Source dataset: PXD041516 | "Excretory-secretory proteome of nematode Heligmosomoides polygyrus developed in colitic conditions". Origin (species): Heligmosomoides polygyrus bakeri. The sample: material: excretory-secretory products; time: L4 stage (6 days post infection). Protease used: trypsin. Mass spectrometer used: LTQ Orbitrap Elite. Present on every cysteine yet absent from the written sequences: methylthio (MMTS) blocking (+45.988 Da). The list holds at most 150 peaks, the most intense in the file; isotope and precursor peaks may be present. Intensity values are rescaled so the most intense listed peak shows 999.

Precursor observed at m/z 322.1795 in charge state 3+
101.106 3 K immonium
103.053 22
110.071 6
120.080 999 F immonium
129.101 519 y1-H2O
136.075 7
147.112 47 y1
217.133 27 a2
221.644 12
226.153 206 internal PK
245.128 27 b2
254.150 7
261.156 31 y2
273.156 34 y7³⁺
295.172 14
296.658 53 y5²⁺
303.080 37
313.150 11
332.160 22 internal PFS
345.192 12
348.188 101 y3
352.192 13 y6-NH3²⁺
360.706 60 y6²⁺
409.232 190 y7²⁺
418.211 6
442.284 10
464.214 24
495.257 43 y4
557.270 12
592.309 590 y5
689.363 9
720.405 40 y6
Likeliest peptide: FPKPFSNK
Estimated confidence: high, 99%
Also possible: nothing close
Formula: C47H69N11O11
Share of listed intensity explained: 94%
Bond coverage: 7 of 7
From protein: Calreticulin (crt, Q0VJ74)
Species: Heligmosomoides polygyrus
Order not shown by the fragments: none